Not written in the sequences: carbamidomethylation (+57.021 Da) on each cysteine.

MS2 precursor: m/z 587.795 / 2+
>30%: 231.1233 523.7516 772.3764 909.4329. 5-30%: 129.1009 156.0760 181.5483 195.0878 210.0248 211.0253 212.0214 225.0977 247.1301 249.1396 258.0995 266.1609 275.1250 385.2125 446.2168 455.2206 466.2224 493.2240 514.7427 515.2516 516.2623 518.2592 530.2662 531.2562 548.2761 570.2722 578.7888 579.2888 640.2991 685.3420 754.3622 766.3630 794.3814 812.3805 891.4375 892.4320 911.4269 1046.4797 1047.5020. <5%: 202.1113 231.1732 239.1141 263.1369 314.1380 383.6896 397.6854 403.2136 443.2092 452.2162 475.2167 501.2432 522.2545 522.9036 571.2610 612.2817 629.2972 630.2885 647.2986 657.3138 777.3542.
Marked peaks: [(263.1369, "y2"), (548.2761, "y4"), (685.3420, "y5"), (772.3764, "y6"), (909.4329, "y7"), (455.2206, "y7^2"), (1046.4797, "y8"), (523.7516, "y8^2"), (266.1609, "b2"), (403.2136, "b3"), (530.2662, "b8^2"), (531.2562, "y4-17"), (754.3622, "y6-18"), (891.4375, "y7-18"), (446.2168, "y7-18^2"), (514.7427, "y8-18^2"), (385.2125, "b3-18"), (383.6896, "b6-17^2"), (578.7888, "prec-18^2"), (579.2888, "prec-17^2"), (225.0977, "internal HS"), (247.1301, "internal HH-28"), (275.1250, "internal HH"), (518.2592, "internal HSHR")]
ID: KHHSHREFP, very strong
Modifications: none | Explained intensity: 55% | From protein: Histatin-1 (HTN1, P15515) | Protein positions: 36-44 | Species: Homo sapiens

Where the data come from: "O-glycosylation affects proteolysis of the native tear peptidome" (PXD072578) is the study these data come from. Sampled organism(s): Homo sapiens. Endogenous (native) tear fluid peptides were profiled to characterise circulating O-glycopeptides and how O-glycan proximity affects proteolytic cleavage. Tear fluid from two individual donors and one pooled sample was analysed label-free without enzymatic digestion. Undigested sample; no protease applied. MS/MS on Orbitrap Eclipse, fragmentation by HCD.